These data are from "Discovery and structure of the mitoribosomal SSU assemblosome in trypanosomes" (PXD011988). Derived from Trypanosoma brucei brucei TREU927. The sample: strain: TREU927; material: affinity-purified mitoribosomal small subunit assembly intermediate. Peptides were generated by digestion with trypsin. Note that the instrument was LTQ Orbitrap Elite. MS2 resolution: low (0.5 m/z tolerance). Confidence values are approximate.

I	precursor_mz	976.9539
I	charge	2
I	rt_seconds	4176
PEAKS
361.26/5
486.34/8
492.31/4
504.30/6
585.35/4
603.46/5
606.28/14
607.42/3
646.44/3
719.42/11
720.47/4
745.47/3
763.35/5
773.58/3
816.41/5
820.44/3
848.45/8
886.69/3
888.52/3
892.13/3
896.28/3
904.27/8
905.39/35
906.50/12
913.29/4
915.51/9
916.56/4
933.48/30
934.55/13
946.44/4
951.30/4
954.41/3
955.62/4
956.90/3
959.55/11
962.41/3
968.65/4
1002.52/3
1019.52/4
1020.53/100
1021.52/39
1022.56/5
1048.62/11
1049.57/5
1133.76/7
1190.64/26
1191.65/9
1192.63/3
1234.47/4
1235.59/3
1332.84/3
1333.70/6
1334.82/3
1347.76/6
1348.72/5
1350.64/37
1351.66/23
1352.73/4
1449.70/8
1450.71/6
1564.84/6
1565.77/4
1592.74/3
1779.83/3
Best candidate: LGFADVC(cam)GIN(deam)GEINMWR (prob. 0.99)
PTMs: carbamidomethylation on C7 and deamidation on N10; Theoretical neutral mass: 1951.8921 Da; Precursor mass error: +0.6 ppm; Explained intensity: 82%; Cleavages seen: 12 of 16; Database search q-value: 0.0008; From protein: Spliced leader RNA PSE-promoter transcription factor, putative (Tb07.27M11.650, Q57WR3); Species: Trypanosoma brucei; Observed mass: 1951.893 Da; Order not fixed by the main ion series: L1-G2, F3-D5, W16-R17
Annotation: y3+ at 492.31; y4+ at 606.28; y5+ at 719.42; y6+ at 848.45; y7+ at 905.39; y8+ at 1020.53; y10+ at 1190.64; y11+ at 1350.64; y12+ at 1449.70; y15++ at 892.13; b5+ at 504.30; b6+ at 603.46; b7+ at 763.35; b8+ at 820.44; b9+ at 933.48; b10+ at 1048.62; b12+ at 1234.47; b13+ at 1347.76; b15+ at 1592.74; y7-NH3+ at 888.52; y8-H2O+ at 1002.52; y11-NH3+ at 1333.70; b5-H2O+ at 486.34; b6-H2O+ at 585.35; b7-H2O+ at 745.47; b9-H2O+ at 915.51; y4+ 13C at 607.42; y5+ 13C at 720.47; y7+ 13C at 906.50; b9-H2O+ 13C at 916.56; b9+ 13C at 934.55; y8+ 13C at 1021.52; b10+ 13C at 1049.57; y10+ 13C at 1191.65; b12+ 13C at 1235.59; y11-NH3+ 13C at 1334.82; b13+ 13C at 1348.72; y11+ 13C at 1351.66; y12+ 13C at 1450.71